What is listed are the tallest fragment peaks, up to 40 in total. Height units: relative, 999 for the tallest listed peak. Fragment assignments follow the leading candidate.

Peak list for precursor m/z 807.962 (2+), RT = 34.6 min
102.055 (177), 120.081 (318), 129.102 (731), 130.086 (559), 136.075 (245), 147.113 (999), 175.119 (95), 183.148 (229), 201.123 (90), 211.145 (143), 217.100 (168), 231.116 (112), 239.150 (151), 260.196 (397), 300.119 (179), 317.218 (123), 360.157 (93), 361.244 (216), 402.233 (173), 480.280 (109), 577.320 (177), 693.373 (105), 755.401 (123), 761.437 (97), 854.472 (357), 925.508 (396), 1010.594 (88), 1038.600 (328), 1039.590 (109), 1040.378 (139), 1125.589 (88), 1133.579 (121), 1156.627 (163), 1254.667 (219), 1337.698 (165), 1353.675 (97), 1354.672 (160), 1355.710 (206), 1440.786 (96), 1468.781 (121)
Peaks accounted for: y1 +K = 147.113, y2 +I = 260.196, y3 +T = 361.244, y5 +SE = 577.320, y7 +AI = 761.437, b6 = 755.401, b7 +V = 854.472, b8 +A = 925.508, b9 +I = 1038.600, b11 +SE = 1254.667, b12 +T = 1355.710, y1-H2O = 129.102, y1-NH3 = 130.086, b2-NH3 = 239.150, b12-H2O = 1337.698, a9 = 1010.594, IS internal = 201.123, immonium E = 102.055
Peptide call: VRQEELVAISETIK (0.90)
Modified residues: none
Elemental formula: C70H123N19O24
Intensity explained: 63%
Bonds covered: 7 of 13
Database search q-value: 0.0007
From protein: Uncharacterized protein (PCOR1329_LOCUS42600, A0ABN9TV18)
Location: 398-411
Measured neutral mass: 1613.909 Da
Residues the ladder does not order: V1-L6, S10-E11

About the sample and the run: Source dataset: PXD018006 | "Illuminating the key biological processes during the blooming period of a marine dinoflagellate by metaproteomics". The sample was prepared from Prorocentrum donghaiense. Proteins were subjected to digestion with trypsin. The peptide ions were fragmented by HCD; the mass spectrometer was Q Exactive HF.